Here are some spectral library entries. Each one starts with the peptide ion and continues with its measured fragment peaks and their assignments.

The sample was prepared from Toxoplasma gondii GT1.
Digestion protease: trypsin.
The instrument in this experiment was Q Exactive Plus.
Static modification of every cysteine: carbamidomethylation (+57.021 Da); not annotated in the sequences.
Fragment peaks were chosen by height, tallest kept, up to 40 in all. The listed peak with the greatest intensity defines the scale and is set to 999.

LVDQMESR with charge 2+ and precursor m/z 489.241
70.066 281
72.081 460 [Imm-V]
74.061 101
84.045 134 [Imm-E-18]
84.081 293
86.097 999 [Imm-L/I]
88.040 59 [Imm-D]
101.071 81 [Imm-Q]
102.055 133 [Imm-E]
110.072 119
120.081 61
129.102 354
130.086 47
136.076 125
143.118 52
145.097 105
147.113 76
155.081 26
159.092 70
171.113 44
173.092 172
175.119 158 [y1]
185.165 604 [a2]
199.181 26
213.159 164 [b2]
262.150 118 [y2]
286.176 44
391.197 48 [y3]
418.995 58
443.138 45
506.761 53
513.318 89
522.232 87 [y4]
542.280 256
552.316 27
591.813 107
648.356 63
650.291 108 [y5]
765.318 398 [y6]
864.382 54 [y7]
Match confidence: high

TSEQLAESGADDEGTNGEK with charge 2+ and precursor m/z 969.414
138.054 189
146.715 120
147.075 99
189.087 138 [b2]
230.332 127
240.097 235 [EQ-18 internal]
258.108 225 [EQ internal]
259.013 103
318.127 126 [b3]
345.140 179 [SEQ internal]
446.187 280 [b4]
531.274 155 [a5]
541.261 157 [b5-18]
559.272 164 [b5]
734.334 224 [y7]
849.357 179 [y8]
964.381 138 [y9]
1074.437 131 [y11-18]
1092.440 262 [y11]
1093.451 460
1179.461 995 [y12]
1308.505 993 [y13]
1379.552 999 [y14]
1492.648 156 [y15]
1493.613 127
1662.147 159
Match confidence: high